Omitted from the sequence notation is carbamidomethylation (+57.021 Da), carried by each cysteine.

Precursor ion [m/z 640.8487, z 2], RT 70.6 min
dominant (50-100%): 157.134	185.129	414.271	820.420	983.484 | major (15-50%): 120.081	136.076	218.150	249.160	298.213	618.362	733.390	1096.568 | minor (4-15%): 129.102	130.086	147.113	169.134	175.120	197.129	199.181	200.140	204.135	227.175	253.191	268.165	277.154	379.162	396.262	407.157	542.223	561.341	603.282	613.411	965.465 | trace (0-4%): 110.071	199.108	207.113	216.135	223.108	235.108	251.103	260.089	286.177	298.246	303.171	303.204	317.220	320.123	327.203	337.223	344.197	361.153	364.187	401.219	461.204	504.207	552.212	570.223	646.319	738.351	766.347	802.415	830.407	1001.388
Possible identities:
1. ALLYSDGFPVAK (prob. 0.99)
Modified residues: none | Monoisotopic mass: 1279.6812 Da | Matched intensity: 89% | Bond coverage: 10 of 11 | Taxon: Solanum lycopersicum | Observed mass: 1279.683 Da
Assigned peaks: [(147.113, "y1 +K"), (218.150, "y2 +A"), (317.220, "y3 +V"), (414.271, "y4 +P"), (561.341, "y5 +F"), (618.362, "y6 +G"), (733.390, "y7 +D"), (820.420, "y8 +S"), (983.484, "y9 +Y"), (1096.568, "y10 +L"), (185.129, "b2 +AL"), (298.213, "b3 +L"), (129.102, "y1-H2O"), (130.086, "y1-NH3"), (200.140, "y2-H2O"), (396.262, "y4-H2O"), (802.415, "y8-H2O"), (965.465, "y9-H2O"), (157.134, "a2"), (169.134, "int(PV-CO)"), (197.129, "int(PV)"), (199.181, "int(LL-CO)"), (223.108, "int(YS-CO)"), (227.175, "int(LL)"), (249.160, "int(LY-CO)"), (251.103, "int(YS)"), (260.089, "int(SDG)"), (268.165, "int(PVA)"), (277.154, "int(LY)"), (320.123, "int(DGF)"), (344.197, "int(FPV)"), (364.187, "int(LYS)"), (401.219, "int(GFPV)"), (407.157, "int(SDGF)"), (120.081, "Imm-F"), (136.076, "Imm-Y")]

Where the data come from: Organism(s): Solanum lycopersicum. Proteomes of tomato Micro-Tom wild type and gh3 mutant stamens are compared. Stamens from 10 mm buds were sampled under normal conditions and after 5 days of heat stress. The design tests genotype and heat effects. Recorded for this sample: strain: Micro-Tom; material: stamens from 10 mm floral buds. Enzyme used for proteolysis: trypsin. Mass spectrometer: Q Exactive.